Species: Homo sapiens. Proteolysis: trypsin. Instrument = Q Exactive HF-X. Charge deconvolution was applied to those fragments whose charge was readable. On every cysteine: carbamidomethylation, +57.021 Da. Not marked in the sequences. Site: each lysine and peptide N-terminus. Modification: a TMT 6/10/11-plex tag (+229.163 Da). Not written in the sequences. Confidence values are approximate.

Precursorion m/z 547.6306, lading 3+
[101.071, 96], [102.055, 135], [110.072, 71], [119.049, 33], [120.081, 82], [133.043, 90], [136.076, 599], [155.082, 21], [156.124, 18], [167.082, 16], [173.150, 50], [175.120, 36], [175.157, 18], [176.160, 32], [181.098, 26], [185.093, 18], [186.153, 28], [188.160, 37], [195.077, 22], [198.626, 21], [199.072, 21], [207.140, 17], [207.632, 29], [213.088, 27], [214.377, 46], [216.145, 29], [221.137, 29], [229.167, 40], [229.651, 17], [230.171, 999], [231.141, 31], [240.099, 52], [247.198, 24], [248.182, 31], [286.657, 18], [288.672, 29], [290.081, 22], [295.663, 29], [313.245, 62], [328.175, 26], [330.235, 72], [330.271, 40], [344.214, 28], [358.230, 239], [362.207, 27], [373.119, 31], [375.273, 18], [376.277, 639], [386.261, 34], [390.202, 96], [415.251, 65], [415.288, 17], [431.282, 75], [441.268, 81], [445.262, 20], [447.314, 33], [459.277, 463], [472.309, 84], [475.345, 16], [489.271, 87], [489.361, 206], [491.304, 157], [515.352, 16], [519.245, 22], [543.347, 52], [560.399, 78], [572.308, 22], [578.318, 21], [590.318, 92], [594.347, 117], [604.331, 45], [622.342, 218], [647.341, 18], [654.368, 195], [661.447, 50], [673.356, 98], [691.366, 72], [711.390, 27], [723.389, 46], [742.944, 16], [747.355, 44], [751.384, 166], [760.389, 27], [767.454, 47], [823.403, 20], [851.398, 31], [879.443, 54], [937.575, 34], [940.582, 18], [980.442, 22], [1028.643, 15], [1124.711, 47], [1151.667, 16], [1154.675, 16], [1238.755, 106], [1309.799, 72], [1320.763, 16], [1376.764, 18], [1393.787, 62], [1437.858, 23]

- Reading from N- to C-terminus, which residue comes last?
  Residue: lysine (K).

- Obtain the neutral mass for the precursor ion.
  Subtract 1.00728 from the m/z and multiply the result by 3: 1639.870 Da.

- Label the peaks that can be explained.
  376.277 -> y1 +K | 489.361 -> y2 +L | 560.399 -> y3 +A | 661.447 -> y4 +T | 390.202 -> b1 +C | 489.271 -> b2 +V | 590.318 -> b3 +T | 691.366 -> b4 +T | 851.398 -> b5 +C | 980.442 -> b6 +E | 572.308 -> b3-H2O | 673.356 -> b4-H2O | 362.207 -> a1 | 823.403 -> a5 | 102.055 -> immonium E | 133.043 -> immonium C(cam) | 230.171 -> whole tag

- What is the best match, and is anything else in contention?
  CVTTCETALK (confidence 99%)

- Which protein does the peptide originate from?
  Bifunctional polynucleotide phosphatase/kinase (PNKP, Q96T60), residues 405 to 414.

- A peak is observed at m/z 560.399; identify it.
  m/z: 560.399 | Ion: y3 | Description: the last 3 residues (ALK), charge 1+

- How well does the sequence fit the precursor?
  The error is +1.3 ppm relative to the theoretical m/z of 547.6299.